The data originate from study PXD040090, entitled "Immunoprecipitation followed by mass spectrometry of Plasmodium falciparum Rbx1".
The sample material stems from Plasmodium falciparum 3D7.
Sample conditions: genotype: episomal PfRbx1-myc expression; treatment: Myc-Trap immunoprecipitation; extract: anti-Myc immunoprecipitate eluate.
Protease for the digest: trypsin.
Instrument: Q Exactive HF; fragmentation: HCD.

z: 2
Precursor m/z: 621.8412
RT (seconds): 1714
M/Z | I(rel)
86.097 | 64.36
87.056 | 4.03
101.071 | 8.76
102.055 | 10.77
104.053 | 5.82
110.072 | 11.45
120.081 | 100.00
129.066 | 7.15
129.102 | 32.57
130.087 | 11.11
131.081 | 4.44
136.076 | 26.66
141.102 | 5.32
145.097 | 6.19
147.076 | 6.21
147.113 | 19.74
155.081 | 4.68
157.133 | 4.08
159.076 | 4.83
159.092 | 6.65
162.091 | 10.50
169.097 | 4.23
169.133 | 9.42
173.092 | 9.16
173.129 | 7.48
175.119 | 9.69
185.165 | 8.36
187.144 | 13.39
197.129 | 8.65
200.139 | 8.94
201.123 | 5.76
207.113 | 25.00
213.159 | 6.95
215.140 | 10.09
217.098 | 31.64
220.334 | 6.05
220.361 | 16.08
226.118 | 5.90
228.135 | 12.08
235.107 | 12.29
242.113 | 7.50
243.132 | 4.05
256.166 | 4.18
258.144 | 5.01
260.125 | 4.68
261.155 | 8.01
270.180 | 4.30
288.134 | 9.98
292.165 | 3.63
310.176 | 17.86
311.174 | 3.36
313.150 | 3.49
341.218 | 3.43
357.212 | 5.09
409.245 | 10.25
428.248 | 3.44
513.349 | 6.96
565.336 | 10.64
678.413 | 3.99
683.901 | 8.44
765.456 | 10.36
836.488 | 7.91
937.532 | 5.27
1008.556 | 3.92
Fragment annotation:
  86.097 L/I immonium
  120.081 F immonium
  129.102 y1-H2O+
  130.087 y1-NH3+
  131.081 internal SA-CO
  136.076 Y immonium
  145.097 internal AT-CO
  147.113 y1+
  155.081 internal AT-H2O
  159.076 internal SA
  173.092 internal AT
  173.129 internal SL-CO
  201.123 internal SL
  207.113 a2+
  217.098 b2-H2O+
  235.107 b2+
  242.113 internal SAT-H2O
  256.166 internal GVV
  258.144 internal SLG
  260.125 internal SAT
  270.180 internal LGV
  288.134 b3-H2O+
  292.165 y2-H2O+
  310.176 y2+
  357.212 internal SLGV
  409.245 y3+
  565.336 y5+
  678.413 y6+
  765.456 y7+
  836.488 y8+
  937.532 y9+
  1008.556 y10+
Potential peptides:
1. FSATASLGVVYK, 0.99
Molecular formula: C58H91N13O17 | Theoretical neutral mass: 1241.6656 Da | Mass error: +1.8 ppm | Matched intensity: 67% | Backbone bonds with an ion: 9 of 11 | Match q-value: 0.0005 | Protein match: 26S proteasome regulatory subunit RPN2, putative (PF3D7_1466300, Q8IKH3) | Stretches of unproven order: F1-S2, G8-V9